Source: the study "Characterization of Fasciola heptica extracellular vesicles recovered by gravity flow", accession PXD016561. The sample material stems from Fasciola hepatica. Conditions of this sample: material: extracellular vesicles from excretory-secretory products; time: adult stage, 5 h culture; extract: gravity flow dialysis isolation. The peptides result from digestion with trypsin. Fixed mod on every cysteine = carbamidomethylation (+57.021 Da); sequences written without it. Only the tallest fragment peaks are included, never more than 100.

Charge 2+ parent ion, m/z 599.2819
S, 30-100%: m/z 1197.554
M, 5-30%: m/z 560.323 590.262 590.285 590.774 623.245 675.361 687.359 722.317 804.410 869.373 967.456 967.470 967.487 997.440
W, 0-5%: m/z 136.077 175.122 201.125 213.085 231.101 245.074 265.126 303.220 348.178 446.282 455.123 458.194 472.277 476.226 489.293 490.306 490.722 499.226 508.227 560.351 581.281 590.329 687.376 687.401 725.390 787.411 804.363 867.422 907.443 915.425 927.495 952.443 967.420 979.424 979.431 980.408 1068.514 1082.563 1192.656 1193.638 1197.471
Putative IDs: {"ETYEDAWKR": 0.99}
PTMs: none
Chemical formula: C53H76N14O18
Calculated monoisotopic mass: 1196.5462 Da
Precursor error: +2.5 ppm
Bonds covered: 8 of 8
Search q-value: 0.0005
Organism: Fasciola hepatica
Neutral mass: 1196.549 Da
Order not shown by the fragments: none
Peak assignments: 1197.554 = parent, 590.285 = parent-H2O++, 590.774 = parent-NH3++, 675.361 = y5, 804.410 = y6, 560.323 = y4, 967.470 = y7, 489.293 = y3, 1068.514 = y8, 231.101 = b2, 136.077 = imm. Y, 175.122 = y1, 472.277 = y3-NH3, 213.085 = b2-H2O, 303.220 = y2